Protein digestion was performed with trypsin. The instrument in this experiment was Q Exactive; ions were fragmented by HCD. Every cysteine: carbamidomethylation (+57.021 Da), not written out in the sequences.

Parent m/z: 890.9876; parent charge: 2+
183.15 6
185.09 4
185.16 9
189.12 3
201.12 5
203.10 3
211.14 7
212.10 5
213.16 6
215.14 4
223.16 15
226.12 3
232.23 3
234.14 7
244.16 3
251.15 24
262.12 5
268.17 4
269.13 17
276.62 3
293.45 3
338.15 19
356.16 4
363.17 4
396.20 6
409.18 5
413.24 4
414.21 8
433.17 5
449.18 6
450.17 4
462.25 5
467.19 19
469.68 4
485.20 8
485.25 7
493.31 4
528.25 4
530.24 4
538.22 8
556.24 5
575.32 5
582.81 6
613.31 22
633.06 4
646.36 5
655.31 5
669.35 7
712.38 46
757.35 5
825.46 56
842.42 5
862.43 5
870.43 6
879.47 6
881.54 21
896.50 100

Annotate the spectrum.
- y(2) +VA, 189.12
- b(2) +HI, 251.15
- b(3) +Y, 414.21
- b(4) +A, 485.25
- b(5) +Q, 613.31
- b(6) +V, 712.38
- b(7) +I, 825.46
- b(8) +A, 896.50
- b(11)^2 +PNG, 582.81
- b(3)-H2O, 396.20
- b(8)-NH3, 879.47
- a(2), 223.16
- internal VI-CO, 185.16
- internal PN, 212.10
- internal VI, 213.16
- internal PNG, 269.13
- internal PNGS, 356.16

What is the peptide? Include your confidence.
HIYAQVIAPNGSEVLVA
Confidence in the match: 99%

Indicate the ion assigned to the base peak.
Ion b(8) is the peak at m/z 896.50: the first 8 residues (HIYAQVIA), charge 1+.

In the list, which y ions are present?
y2.

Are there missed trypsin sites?
None were missed.

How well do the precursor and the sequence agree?
The error is +4.9 ppm, given a calculated m/z of 890.9832.